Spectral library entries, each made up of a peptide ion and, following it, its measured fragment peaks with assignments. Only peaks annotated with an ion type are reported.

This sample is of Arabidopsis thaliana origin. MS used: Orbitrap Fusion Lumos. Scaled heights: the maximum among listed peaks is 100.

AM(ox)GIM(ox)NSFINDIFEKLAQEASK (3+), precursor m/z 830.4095
1136.573:100 (y20++ isotope)
1051.019:82 (y18++)
219.080:76 (b2)
276.102:66 (b3)
361.191:64 (a4)
977.501:63 (y17++)
1136.072:61 (y20++)
1150.611:58 (y10)
920.479:52 (y16++)
129.103:49 (y1-H2O)
120.081:46 (imm(F))
633.319:45 (y6)
877.472:44 (y15++ isotope)
1104.577:42 (y20-CH4SO++ isotope)
1019.019:39 (y18-CH4SO++)
746.406:37 (y7)
876.963:37 (y15++)
874.502:35 (y8)
747.398:33 (y13++ isotope)
1492.766:32 (y13)
155.082:32 (b2-CH4SO)
809.074:31 (prec-CH4SO+++)
803.433:30 (y14++)
1003.546:28 (y9)
318.149:28 (internal M(ox)GI)
1104.074:28 (y20-CH4SO++)
234.145:27 (y2)
746.886:24 (y13++)
305.182:24 (y3)
389.186:24 (b4)
575.808:24 (y10++)
807.061:23 (y21+++ isotope)
143.118:22 (internal GI-CO)
343.161:20 (internal IND)
147.113:20 (y1)
262.086:19 (internal M(ox)N)
562.283:19 (y5)
1043.006:19 (y18-NH3++ isotope)
434.225:18 (y4)
1263.702:17 (y11)
536.221:16 (b5)
171.113:15 (internal GI)
1127.565:13 (y20-NH3++)
632.349:13 (y11++)
806.730:13 (y21+++)
1042.506:12 (y18-NH3++)
968.990:12 (y17-NH3++)
Reliability: high, 99%

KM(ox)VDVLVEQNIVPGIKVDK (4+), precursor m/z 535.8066
756.463:100 (y7)
702.386:74 (b6)
589.302:49 (b5)
378.735:32 (y7++)
855.531:26 (y8)
801.457:21 (b7)
354.141:12 (internal EQN-H2O)
228.135:12 (internal NI)
200.140:12 (internal NI-CO)
428.269:12 (y8++)
129.103:12 (y1-H2O)
240.098:11 (internal EQ-H2O)
597.353:10 (y11-NH3++)
638.390:10 (b6-CH4SO)
490.233:9 (b4)
596.856:9 (y11-H2O++)
610.353:8 (internal PGIKVD)
670.386:7 (y12++)
229.119:7 (internal VE)
659.410:6 (y6)
924.535:6 (y17-NH3++)
372.151:6 (internal EQN)
738.456:6 (y7-H2O)
396.261:6 (internal PGIK)
605.863:6 (y11++)
147.113:6 (y1)
243.110:6 (internal QN)
1082.657:6 (y10)
525.305:6 (b5-CH4SO)
661.378:6 (y12-H2O++)
489.304:6 (y4)
495.330:5 (internal PGIKV)
356.193:5 (internal QNI)
541.833:5 (y10++)
201.124:5 (internal VE-CO)
258.109:5 (internal EQ)
327.203:5 (internal NIV)
930.497:5 (b8)
485.235:5 (internal EQNI)
968.618:4 (y9)
674.394:4 (a6)
Reliability: high, 99%

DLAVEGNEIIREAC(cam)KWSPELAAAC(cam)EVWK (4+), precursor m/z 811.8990
201.124:100 (a2)
229.119:73 (b2)
300.156:68 (b3)
1006.497:48 (y26+++ isotope)
949.461:36 (y24+++)
863.410:27 (y7)
982.483:26 (y25+++)
1273.628:26 (y11)
1006.163:23 (y26+++)
792.373:20 (y6)
934.446:20 (y8)
906.445:17 (y23+++)
333.193:16 (y2)
1360.660:13 (y12)
143.118:13 (internal AV-CO)
721.333:12 (y5)
399.225:11 (b4)
159.092:10 (imm(W))
637.317:9 (y11++)
129.103:9 (y1-H2O)
171.113:8 (internal AV)
147.113:8 (y1)
1099.533:7 (b19++)
1047.532:7 (y9)
986.484:5 (b17++)
941.460:5 (b9)
1342.641:5 (b24++)
432.261:4 (y3)
828.914:4 (y14-H2O++)
227.103:4 (internal PE)
561.304:4 (y4)
1546.737:4 (y13)
977.485:4 (b17-H2O++)
Reliability: high, 99%

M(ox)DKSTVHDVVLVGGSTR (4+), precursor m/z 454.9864
477.242:100 (y5)
465.703:78 (b8++)
515.237:74 (b9++)
564.771:40 (b10++)
110.072:19 (imm(H))
420.221:15 (y4)
576.310:14 (y6)
678.309:10 (b6)
363.199:8 (y3)
175.119:8 (y1)
230.119:7 (y5-H2O++)
621.815:6 (b11++ isotope)
408.189:6 (b7++)
621.316:6 (b11++)
276.167:5 (y2)
460.214:4 (y5-NH3)
201.608:3 (y4-H2O++)
253.093:3 (internal HD)
555.766:3 (b10-H2O++)
459.232:3 (y5-H2O)
506.235:3 (b9-H2O++)
158.092:3 (y1-NH3)
263.070:3 (b2)
259.140:2 (y2-NH3)
930.402:2 (b8)
115.050:2 (internal GG)
Reliability: high, 99%